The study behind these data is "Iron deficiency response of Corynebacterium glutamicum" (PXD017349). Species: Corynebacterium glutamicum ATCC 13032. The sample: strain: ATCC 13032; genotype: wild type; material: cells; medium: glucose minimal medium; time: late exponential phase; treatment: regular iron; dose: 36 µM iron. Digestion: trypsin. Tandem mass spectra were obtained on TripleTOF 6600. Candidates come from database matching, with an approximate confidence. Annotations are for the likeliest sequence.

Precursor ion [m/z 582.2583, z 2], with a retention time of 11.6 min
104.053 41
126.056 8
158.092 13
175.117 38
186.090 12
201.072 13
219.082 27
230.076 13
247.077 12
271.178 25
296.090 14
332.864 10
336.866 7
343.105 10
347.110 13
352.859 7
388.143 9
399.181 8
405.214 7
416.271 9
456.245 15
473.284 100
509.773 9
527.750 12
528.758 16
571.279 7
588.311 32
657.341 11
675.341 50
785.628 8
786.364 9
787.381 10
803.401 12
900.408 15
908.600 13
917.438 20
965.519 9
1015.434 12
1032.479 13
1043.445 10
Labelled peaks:
175.117 → y1
473.284 → y4
588.311 → y5
675.341 → y6
803.401 → y7
917.438 → y8
1032.479 → y9
247.077 → b2
158.092 → y1-NH3
271.178 → y2-NH3
571.279 → y5-NH3
657.341 → y6-H2O
786.364 → y7-NH3
900.408 → y8-NH3
1015.434 → y9-NH3
343.105 → b3-H2O
219.082 → a2
230.076 → DN internal
104.053 → immonium M
Peptide matches: {"MDNQSDGQIR": "99%"}
Modified residues: none
Calculated monoisotopic mass: 1162.5037 Da
Mass error: -1.4 ppm
Share of listed intensity explained: 68%
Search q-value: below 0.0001
Protein's organism: Corynebacterium glutamicum
Residues the ladder does not order: G7-I9